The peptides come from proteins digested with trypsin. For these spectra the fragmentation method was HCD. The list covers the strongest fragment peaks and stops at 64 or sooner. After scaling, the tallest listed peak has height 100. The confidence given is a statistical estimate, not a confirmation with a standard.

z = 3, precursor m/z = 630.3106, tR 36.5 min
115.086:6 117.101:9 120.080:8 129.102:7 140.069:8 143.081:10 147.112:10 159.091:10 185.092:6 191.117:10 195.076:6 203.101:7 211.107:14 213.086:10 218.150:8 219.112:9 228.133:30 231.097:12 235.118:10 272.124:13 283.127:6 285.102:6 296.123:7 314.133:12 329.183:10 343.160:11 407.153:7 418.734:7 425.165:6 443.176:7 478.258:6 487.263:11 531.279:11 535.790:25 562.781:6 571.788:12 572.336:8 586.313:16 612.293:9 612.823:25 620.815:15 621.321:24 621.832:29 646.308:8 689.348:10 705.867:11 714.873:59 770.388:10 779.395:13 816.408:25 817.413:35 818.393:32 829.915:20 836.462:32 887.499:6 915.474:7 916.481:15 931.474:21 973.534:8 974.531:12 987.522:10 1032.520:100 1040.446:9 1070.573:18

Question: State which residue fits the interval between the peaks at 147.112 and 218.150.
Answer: That is a gap of 71.038, so it matches alanine (A) (residue mass 71.037).

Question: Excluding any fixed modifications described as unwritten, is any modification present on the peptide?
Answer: No, there is none to report.

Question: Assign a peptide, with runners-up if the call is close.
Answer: ETTEWATPHPHAEAIAK (prob. 99%)

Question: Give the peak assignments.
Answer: 147.112 = y1, 218.150 = y2, 836.462 = y8, 418.734 = y8(2+), 487.263 = y9(2+), 1070.573 = y10, 535.790 = y10(2+), 586.313 = y11(2+), 621.832 = y12(2+), 714.873 = y13(2+), 779.395 = y14(2+), 829.915 = y15(2+), 231.097 = b2, 129.102 = y1-H2O, 478.258 = y9-H2O(2+), 612.823 = y12-H2O(2+), 705.867 = y13-H2O(2+), 770.388 = y14-H2O(2+), 213.086 = b2-H2O, 314.133 = b3-H2O, 443.176 = b4-H2O, 203.101 = a2, 272.124 = internal AEA, 159.091 = Imm-W

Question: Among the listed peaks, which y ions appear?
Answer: y1, y2, y8, y9, y10, y11, y12, y13, y14 and y15.

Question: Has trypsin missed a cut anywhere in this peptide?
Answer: No.

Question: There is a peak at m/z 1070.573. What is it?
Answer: m/z 1070.573 is assigned as y10, that is, the last 10 residues (PHPHAEAIAK), charge 1+.

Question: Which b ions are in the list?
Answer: b2.